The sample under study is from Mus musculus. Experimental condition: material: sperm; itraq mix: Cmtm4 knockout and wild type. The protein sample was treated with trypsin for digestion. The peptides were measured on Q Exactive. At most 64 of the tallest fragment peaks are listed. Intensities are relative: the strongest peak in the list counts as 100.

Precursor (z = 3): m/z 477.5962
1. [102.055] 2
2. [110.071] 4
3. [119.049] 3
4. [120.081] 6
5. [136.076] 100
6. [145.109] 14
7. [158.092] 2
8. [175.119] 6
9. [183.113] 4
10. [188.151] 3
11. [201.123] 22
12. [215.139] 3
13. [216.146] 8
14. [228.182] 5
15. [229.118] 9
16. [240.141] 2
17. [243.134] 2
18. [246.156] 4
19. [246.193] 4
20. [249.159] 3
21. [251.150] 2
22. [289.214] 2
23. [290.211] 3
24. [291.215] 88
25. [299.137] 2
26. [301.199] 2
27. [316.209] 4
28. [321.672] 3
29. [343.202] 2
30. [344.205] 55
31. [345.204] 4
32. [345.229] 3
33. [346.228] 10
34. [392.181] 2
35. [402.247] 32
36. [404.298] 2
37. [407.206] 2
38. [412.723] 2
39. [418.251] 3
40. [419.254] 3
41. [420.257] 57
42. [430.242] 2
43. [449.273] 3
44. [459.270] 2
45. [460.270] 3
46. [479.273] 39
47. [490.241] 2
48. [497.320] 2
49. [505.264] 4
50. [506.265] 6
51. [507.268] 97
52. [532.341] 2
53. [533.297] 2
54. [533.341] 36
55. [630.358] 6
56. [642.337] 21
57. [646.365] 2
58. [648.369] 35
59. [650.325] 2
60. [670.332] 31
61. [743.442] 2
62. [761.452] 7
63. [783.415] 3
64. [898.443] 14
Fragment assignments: {"291.215": "y1", "420.257": "y2", "533.341": "y3", "648.369": "y4", "761.452": "y5", "216.146": "b1", "344.205": "b2", "507.268": "b3", "670.332": "b4", "783.415": "b5", "898.443": "b6", "402.247": "y2-18", "630.358": "y4-18", "743.442": "y5-18", "490.241": "b3-17", "188.151": "a1", "316.209": "a2", "479.273": "a3", "642.337": "a4", "201.123": "internal LD-28", "215.139": "internal LE-28", "229.118": "internal LD", "243.134": "internal LE", "392.181": "internal YLD", "505.264": "internal YLDL", "102.055": "E immonium", "136.076": "Y immonium", "145.109": "cleaved tag"}
Possible identities:
  [+144.1021]-AQYYLDLEK[+144.1021] (confident)
Elemental formula: C61[13C]6H103N13[15N]2O19
Theoretical neutral mass: 1429.7697 Da
Mass error: -2.0 ppm
Protein: Meiosis-specific nuclear structural protein 1 (Mns1, Q61884)
Location: 185-193